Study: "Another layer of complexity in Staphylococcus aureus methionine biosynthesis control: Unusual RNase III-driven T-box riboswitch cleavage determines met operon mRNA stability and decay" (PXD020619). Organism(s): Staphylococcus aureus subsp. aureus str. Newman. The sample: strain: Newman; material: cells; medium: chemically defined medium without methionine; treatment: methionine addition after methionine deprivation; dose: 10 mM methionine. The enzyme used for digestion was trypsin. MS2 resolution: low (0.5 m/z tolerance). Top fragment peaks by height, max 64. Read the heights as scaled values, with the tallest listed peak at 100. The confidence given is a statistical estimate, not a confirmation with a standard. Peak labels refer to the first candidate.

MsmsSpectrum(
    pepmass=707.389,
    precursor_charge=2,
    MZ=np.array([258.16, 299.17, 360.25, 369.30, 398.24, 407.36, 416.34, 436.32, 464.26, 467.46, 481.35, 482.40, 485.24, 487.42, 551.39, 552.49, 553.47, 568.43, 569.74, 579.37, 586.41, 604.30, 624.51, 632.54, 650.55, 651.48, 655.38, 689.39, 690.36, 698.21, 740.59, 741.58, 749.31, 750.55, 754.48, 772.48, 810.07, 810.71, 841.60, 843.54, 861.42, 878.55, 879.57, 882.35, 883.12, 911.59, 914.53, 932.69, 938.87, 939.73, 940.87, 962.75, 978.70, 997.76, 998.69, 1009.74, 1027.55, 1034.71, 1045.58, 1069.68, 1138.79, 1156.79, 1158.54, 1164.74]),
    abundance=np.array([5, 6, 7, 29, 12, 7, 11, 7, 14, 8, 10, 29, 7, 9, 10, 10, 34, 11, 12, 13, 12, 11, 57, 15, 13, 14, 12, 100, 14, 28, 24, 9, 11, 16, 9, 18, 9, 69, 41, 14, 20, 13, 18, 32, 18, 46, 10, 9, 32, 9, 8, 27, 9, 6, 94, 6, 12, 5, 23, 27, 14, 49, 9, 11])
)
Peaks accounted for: y3 at 369.30; y4 at 482.40; y5 at 553.47; y6 at 624.51; y7 at 810.71; y8 at 911.59; y9 at 998.69; y10 at 1069.68; y11 at 1156.79; b3 at 258.16; b5 at 416.34; b7 at 604.30; b9 at 861.42; b11 at 1045.58; b5-H2O at 398.24; b6-H2O at 485.24; b7-H2O at 586.41; b8-H2O at 772.48; b9-H2O at 843.54; b10-H2O at 914.53; b11-H2O at 1027.55
Rank 1: TGVSASTWAAIIAR[Label:13C(6)15N(4)]
Certainty: high
Alternative assignments: none
Modifications: a heavy SILAC label on R14
Chemical formula: C56[13C]6H102N14[15N]4O19
Calculated monoisotopic mass: 1412.7651 Da
Explained intensity: 47%
Backbone bonds with an ion: 9 of 13
From protein: Probable transglycosylase IsaA (isaA, A6QK59)
Order not fixed by the main ion series: T1-V3, I12-R14